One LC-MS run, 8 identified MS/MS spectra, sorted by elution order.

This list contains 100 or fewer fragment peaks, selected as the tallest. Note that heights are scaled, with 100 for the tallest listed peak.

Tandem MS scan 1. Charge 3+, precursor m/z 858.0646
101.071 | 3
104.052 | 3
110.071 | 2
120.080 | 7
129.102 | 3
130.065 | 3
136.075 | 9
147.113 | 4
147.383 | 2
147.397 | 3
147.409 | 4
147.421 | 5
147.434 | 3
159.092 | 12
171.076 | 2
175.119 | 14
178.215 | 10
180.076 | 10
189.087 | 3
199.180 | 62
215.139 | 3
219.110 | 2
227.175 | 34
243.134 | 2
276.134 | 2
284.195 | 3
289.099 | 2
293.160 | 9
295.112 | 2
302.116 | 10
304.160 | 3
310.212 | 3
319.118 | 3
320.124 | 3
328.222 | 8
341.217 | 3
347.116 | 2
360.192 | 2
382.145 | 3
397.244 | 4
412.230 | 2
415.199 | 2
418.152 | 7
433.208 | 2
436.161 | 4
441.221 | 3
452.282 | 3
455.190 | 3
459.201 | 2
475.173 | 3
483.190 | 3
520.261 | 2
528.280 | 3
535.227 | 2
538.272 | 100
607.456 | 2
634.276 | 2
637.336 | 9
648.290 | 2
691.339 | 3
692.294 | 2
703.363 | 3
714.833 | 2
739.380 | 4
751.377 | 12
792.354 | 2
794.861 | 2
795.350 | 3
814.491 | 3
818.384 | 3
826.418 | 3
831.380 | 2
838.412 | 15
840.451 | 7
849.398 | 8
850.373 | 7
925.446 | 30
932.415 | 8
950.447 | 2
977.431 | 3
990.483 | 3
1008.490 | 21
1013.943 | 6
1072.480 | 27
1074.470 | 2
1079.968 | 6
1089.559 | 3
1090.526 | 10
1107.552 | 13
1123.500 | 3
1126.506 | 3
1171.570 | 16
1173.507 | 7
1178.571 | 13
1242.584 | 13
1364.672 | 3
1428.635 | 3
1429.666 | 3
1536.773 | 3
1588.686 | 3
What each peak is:
175.119 y1 +R
304.160 y2 +E
441.221 y3 +H
538.272 y4 +P
637.336 y5 +V
751.377 y6 +N
838.412 y7 +S
925.446 y8 +S
1072.480 y9 +M[Oxidation]
1242.584 y11 +AV
714.833 y12 2+ +W
1588.686 y13 +C[Carbamidomethyl]
794.861 y13 2+
932.415 y15 2+ +FQ
1013.943 y16 2+ +Y
1173.507 y19 2+ +TSM
227.175 b2 +LL
328.222 b3 +T
520.261 y4-H2O
1008.490 y9-CH4SO
1107.552 y10-CH4SO
1364.672 y12-CH4SO
850.373 y14-NH3 2+
310.212 b3-H2O
397.244 b4-H2O
528.280 b5-H2O
691.339 b6-H2O
1126.506 b9-H2O
199.180 a2
171.076 internal-TS-H2O
189.087 internal-TS
215.139 internal-LT
276.134 internal-FQ
289.099 internal-QC[Carbamidomethyl]
295.112 internal-MY
302.116 internal-TSM-H2O
319.118 internal-C[Carbamidomethyl]W-CO
320.124 internal-TSM
347.116 internal-C[Carbamidomethyl]W
382.145 internal-SMY
418.152 internal-C[Carbamidomethyl]WA
433.208 internal-LTSM
436.161 internal-FQC[Carbamidomethyl]
475.173 internal-QC[Carbamidomethyl]W
483.190 internal-TSMY
101.071 imm(Q)
104.052 imm(M)
110.071 imm(H)
120.080 imm(F)
136.075 imm(Y)
159.092 imm(W)
795.350 y13 2+ iso1
Proposed peptide: LLTSMYFQC[Carbamidomethyl]WAVM[Oxidation]SSNVPHER
Match confidence: 0.99
Alternatives: none
Modified residues: carbamidomethylation on C9 and oxidation on M13

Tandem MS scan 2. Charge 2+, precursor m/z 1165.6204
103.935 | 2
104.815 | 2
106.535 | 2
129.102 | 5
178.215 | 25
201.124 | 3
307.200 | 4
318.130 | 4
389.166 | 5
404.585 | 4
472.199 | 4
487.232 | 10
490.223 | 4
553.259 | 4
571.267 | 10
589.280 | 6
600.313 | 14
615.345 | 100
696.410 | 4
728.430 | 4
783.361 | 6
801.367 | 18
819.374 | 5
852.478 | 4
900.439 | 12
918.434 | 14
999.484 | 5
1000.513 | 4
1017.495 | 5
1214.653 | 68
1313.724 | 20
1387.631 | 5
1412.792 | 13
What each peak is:
615.345 y6
728.430 y7 +I
1214.653 y11
1313.724 y12 +V
1412.792 y13 +V
389.166 b4
490.223 b5 +T
589.280 b6 +V
819.374 b8 +TE
918.434 b9 +V
1017.495 b10 +V
129.102 y1-H2O
472.199 b5-H2O
571.267 b6-H2O
801.367 b8-H2O
900.439 b9-H2O
999.484 b10-H2O
201.124 internal-TV
318.130 internal-TTD
487.232 internal-PFNQ
600.313 internal-PFNQI
Proposed peptide: ATTDTVTEVVVPFNQIPGNSLK
Match confidence: 0.90
Alternatives: none
Modified residues: none

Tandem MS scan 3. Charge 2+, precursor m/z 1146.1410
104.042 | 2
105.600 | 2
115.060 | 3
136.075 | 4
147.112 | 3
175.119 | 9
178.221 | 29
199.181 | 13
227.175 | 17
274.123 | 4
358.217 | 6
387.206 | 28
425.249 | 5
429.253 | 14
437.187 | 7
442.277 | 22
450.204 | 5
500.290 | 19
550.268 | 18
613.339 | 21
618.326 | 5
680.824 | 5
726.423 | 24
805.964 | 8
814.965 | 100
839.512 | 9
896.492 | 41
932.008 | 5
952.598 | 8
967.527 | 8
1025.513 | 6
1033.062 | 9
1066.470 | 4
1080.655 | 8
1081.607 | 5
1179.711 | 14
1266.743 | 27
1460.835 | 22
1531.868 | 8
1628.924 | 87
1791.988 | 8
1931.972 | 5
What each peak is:
175.119 y1 +R
442.277 y4 +PGL
613.339 y6 +GN
726.423 y7 +L
839.512 y8 +I
952.598 y9 +L
1080.655 y10 +Q
1179.711 y11 +V
1266.743 y12 +S
1460.835 y14 +GH
1531.868 y15 +A
1628.924 y16 +P
814.965 y16 2+
1791.988 y17 +Y
896.492 y17 2+
932.008 y18 2+ +A
967.527 y19 2+ +A
1033.062 y20 2+ +M
227.175 b2 +II
358.217 b3 +M
429.253 b4 +A
500.290 b5 +A
1025.513 b10
425.249 y4-NH3
805.964 y16-H2O 2+
199.181 a2
274.123 internal-MAA
387.206 internal-IMAA
437.187 internal-MAAY
450.204 internal-PAGHS
136.075 imm(Y)
Proposed peptide: IIMAAYPAGHSVQLILGNPGLR
Match confidence: 0.99
Alternatives: none
Modified residues: none

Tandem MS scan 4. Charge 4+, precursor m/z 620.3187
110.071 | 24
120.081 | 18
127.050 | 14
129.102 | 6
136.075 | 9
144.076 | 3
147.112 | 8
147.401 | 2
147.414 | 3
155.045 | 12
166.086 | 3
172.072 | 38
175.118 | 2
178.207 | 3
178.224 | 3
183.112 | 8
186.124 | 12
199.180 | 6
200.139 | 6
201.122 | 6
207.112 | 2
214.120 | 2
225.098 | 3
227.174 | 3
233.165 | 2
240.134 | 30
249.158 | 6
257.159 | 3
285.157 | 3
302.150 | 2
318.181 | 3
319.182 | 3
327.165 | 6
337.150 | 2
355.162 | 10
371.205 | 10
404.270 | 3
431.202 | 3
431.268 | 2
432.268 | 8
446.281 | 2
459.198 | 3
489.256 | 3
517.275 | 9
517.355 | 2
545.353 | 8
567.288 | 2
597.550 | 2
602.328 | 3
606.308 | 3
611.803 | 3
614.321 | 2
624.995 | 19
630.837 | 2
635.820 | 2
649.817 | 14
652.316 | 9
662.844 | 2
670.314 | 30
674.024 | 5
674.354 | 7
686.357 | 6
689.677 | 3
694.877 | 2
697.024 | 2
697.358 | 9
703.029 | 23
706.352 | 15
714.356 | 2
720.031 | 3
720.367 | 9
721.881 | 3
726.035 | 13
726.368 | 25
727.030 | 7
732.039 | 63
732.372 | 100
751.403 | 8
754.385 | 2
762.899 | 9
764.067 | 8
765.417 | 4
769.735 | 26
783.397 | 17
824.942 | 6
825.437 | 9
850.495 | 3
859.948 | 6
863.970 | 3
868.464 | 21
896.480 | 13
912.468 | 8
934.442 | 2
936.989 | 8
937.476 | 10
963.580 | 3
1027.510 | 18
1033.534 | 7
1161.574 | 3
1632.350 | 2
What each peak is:
147.112 y1 +K
371.205 y3 +SH
670.314 y6 +PSD
783.397 y7 +L
896.480 y8 +L
1033.534 y9 +H
517.275 y9 2+
630.837 y11 2+ +NL
694.877 y12 2+ +Q
751.403 y13 2+ +L
824.942 y14 2+ +F
868.464 y15 2+ +S
936.989 y16 2+ +H
624.995 y16 3+
674.024 y17 3+ +F
703.029 y18 3+ +S
732.039 y19 3+ +S
769.735 y20 3+ +I
172.072 b2 +GN
285.157 b3 +I
732.372 b20 3+
129.102 y1-H2O
652.316 y6-H2O
686.357 y12-NH3 2+
859.948 y15-NH3 2+
155.045 b2-NH3
355.162 b4-NH3
714.356 b13-H2O 2+
144.076 a2
257.159 a3
183.112 internal-IS-H2O
199.180 internal-LL-CO
201.122 internal-IS
225.098 internal-HS
227.174 internal-LL
459.198 internal-SSFH
110.071 imm(H)
120.081 imm(F)
674.354 y17 3+ iso1
825.437 y14 2+ iso1
937.476 y16 2+ iso1
Proposed peptide: GNISSFHSFLQNLHLLPSDSHK
Match confidence: 0.99
Alternatives: none
Modified residues: none

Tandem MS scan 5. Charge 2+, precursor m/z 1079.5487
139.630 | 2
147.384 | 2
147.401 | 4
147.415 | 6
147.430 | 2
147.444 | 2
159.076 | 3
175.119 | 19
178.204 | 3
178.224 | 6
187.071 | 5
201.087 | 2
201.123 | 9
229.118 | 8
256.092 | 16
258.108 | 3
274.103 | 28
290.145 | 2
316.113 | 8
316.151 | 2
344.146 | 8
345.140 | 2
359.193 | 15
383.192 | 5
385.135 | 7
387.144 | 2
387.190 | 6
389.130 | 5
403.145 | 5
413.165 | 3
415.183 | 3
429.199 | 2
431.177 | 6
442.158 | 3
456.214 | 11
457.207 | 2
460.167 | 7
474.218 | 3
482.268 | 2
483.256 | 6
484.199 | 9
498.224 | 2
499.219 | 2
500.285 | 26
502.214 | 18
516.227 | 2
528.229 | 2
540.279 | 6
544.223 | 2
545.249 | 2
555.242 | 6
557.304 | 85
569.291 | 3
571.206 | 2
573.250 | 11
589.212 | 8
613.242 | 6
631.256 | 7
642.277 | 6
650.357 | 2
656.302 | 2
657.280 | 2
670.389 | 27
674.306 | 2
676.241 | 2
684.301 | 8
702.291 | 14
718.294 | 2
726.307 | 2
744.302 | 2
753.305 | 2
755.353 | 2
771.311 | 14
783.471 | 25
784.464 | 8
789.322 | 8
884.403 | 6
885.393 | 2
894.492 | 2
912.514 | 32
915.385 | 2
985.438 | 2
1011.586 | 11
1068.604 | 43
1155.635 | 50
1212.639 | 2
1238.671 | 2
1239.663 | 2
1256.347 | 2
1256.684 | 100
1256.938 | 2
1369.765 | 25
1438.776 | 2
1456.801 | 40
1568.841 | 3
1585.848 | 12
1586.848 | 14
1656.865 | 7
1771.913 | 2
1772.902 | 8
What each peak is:
175.119 y1 +R
290.145 y2 +D
500.285 y4 +PL
557.304 y5 +G
670.389 y6 +L
783.471 y7 +L
912.514 y8 +E
1011.586 y9 +V
1068.604 y10 +G
1155.635 y11 +S
1256.684 y12 +T
1369.765 y13 +I
1456.801 y14 +S
1585.848 y15 +E
1656.865 y16 +A
1771.913 y17 +D
159.076 b2 +AS
274.103 b3 +D
387.190 b4 +I
502.214 b5 +D
573.250 b6 +A
702.291 b7 +E
789.322 b8 +S
482.268 y4-H2O
483.256 y4-NH3
540.279 y5-NH3
1238.671 y12-H2O
1239.663 y12-NH3
1438.776 y14-H2O
256.092 b3-H2O
484.199 b5-H2O
555.242 b6-H2O
771.311 b8-H2O
884.403 b9-H2O
985.438 b10-H2O
359.193 a4
474.218 a5
545.249 a6
674.306 a7
187.071 internal-DA
201.087 internal-AE
201.123 internal-SI
229.118 internal-DI
316.113 internal-DAE
316.151 internal-SDI
344.146 internal-DID
383.192 internal-GPLD
403.145 internal-DAES
415.183 internal-DIDA
429.199 internal-IDAE
431.177 internal-SDID
784.464 y7 iso1
885.393 b9-H2O iso1
1586.848 y15 iso1
Proposed peptide: ASDIDAESITSGVELLGPLDR
Match confidence: 0.99
Alternatives: none
Modified residues: none

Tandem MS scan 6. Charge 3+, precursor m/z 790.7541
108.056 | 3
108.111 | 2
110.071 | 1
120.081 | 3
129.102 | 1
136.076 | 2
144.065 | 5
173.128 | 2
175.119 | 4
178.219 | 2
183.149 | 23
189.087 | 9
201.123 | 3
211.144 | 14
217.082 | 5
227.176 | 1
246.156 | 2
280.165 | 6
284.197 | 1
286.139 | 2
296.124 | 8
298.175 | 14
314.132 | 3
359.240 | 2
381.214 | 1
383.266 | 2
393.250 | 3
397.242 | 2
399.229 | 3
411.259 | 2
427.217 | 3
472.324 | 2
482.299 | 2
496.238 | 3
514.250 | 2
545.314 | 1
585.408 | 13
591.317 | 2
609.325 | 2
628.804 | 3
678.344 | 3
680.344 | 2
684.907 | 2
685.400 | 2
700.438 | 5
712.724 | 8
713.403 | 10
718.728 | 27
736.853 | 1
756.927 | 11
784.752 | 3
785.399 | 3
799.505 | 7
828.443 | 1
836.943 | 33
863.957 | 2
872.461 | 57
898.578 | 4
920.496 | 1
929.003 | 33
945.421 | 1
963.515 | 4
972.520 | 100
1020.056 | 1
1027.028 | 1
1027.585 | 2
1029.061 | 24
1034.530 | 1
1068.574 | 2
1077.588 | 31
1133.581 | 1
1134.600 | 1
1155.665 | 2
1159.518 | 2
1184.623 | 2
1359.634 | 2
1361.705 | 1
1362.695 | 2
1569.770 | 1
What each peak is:
175.119 y1 +R
246.156 y2 +A
359.240 y3 +L
472.324 y4 +L
585.408 y5 +L
700.438 y6 +D
799.505 y7 +V
898.578 y8 +V
1155.665 y10 +QE
684.907 y12 2+ +GR
756.927 y14 2+ +SG
836.943 y15 2+ +C[Carbamidomethyl]
872.461 y16 2+ +A
929.003 y17 2+ +L
972.520 y18 2+ +S
1029.061 y19 2+ +L
1077.588 y20 2+ +P
718.728 y20 3+
217.082 b2 +DT
314.132 b3 +P
427.217 b4 +L
514.250 b5 +S
920.496 y17-NH3 2+
963.515 y18-H2O 2+
1020.056 y19-H2O 2+
1068.574 y20-H2O 2+
296.124 b3-H2O
496.238 b5-H2O
609.325 b6-H2O
189.087 a2
286.139 a3
399.229 a4
784.752 precursor-H2O 3+
173.128 internal-LS-CO
183.149 internal-PL-CO
201.123 internal-LS
211.144 internal-PL
227.176 internal-LL
280.165 internal-PLS-H2O
298.175 internal-PLS
411.259 internal-PLSL
482.299 internal-PLSLA
685.400 y12 2+ iso1
Proposed peptide: DTPLSLAC[Carbamidomethyl]SGGRQEVVDLLLAR
Match confidence: 0.99
Alternatives: none
Modified residues: carbamidomethylation on C8

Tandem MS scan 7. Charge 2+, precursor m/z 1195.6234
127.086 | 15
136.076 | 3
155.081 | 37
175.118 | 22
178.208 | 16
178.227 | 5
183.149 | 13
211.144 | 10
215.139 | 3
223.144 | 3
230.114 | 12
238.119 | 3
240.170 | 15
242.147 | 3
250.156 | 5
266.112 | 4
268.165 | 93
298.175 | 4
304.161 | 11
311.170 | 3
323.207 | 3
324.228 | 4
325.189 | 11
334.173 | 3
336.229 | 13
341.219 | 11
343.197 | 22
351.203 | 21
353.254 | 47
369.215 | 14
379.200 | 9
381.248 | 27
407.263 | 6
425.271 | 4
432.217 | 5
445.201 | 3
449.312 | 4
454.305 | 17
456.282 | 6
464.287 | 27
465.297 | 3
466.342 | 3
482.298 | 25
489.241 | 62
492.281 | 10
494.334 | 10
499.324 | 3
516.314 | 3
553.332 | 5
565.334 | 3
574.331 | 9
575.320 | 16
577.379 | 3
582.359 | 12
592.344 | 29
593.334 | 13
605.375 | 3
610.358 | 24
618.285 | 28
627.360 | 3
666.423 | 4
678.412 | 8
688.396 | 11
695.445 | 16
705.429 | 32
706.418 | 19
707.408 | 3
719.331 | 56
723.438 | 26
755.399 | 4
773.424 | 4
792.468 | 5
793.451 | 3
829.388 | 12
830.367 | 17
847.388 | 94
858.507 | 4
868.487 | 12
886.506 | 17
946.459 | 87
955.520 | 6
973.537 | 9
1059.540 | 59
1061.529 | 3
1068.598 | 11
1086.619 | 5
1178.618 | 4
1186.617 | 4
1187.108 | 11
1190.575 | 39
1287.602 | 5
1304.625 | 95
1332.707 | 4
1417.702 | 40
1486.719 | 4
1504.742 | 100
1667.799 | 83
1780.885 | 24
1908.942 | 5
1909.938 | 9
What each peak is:
175.118 y1 +R
304.161 y2 +E
432.217 y3 +Q
489.241 y4 +G
618.285 y5 +E
719.331 y6 +T
847.388 y7 +Q
946.459 y8 +V
1059.540 y9 +L
1190.575 y10 +M
1304.625 y11 +N
1417.702 y12 +L
1504.742 y13 +S
1667.799 y14 +Y
1780.885 y15 +L
1908.942 y16 +Q
155.081 b2 +GP
268.165 b3 +L
381.248 b4 +L
482.298 b5 +T
610.358 b6 +Q
723.438 b7 +L
886.506 b8 +Y
973.537 b9 +S
1086.619 b10 +L
829.388 y7-H2O
830.367 y7-NH3
1287.602 y11-NH3
1486.719 y13-H2O
250.156 b3-H2O
464.287 b5-H2O
592.344 b6-H2O
593.334 b6-NH3
705.429 b7-H2O
706.418 b7-NH3
868.487 b8-H2O
955.520 b9-H2O
1068.598 b10-H2O
127.086 a2
240.170 a3
353.254 a4
454.305 a5
582.359 a6
695.445 a7
858.507 a8
1186.617 precursor-H2O 2+
1187.108 precursor-NH3 2+
183.149 internal-PL-CO
211.144 internal-PL
215.139 internal-LT
230.114 internal-TQ
242.147 internal-QL
324.228 internal-PLL
325.189 internal-LTQ-H2O
341.219 internal-LVQ
343.197 internal-LTQ
425.271 internal-PLLT
456.282 internal-LLTQ
553.332 internal-PLLTQ
666.423 internal-PLLTQL
136.076 imm(Y)
465.297 b5-H2O iso1
1909.938 y16 iso1
Proposed peptide: GPLLTQLYSLNMLVQTEGQER
Match confidence: 0.99
Alternatives: none
Modified residues: none

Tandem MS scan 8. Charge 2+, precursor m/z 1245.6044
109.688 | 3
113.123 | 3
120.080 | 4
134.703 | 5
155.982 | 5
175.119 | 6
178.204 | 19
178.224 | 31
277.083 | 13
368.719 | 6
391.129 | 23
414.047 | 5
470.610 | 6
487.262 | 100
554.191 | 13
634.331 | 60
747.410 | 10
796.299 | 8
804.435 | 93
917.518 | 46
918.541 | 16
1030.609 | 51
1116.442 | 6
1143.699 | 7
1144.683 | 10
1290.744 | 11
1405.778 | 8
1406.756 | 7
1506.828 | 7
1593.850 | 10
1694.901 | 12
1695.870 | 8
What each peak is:
175.119 y1 +R
487.262 y4 +PQS
634.331 y5 +F
747.410 y6 +L
804.435 y7 +G
917.518 y8 +L
1030.609 y9 +L
1143.699 y10 +I
1290.744 y11 +F
1405.778 y12 +D
1506.828 y13 +T
1593.850 y14 +S
1694.901 y15 +T
277.083 b2 +M[Oxidation]E
391.129 b3 +N
554.191 b4 +Y
796.299 b6 +NQ
120.080 imm(F)
Proposed peptide: M[Oxidation]ENYNQTSTDFILLGLFPQSR
Match confidence: 0.99
Alternatives: none
Modified residues: oxidation on M1

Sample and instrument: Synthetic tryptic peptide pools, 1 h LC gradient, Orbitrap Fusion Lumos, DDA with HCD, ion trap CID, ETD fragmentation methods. Sample conditions: run type: standard; material: synthetic tryptic peptide pool. Frag. method: HCD. The sample consists of synthetic peptides.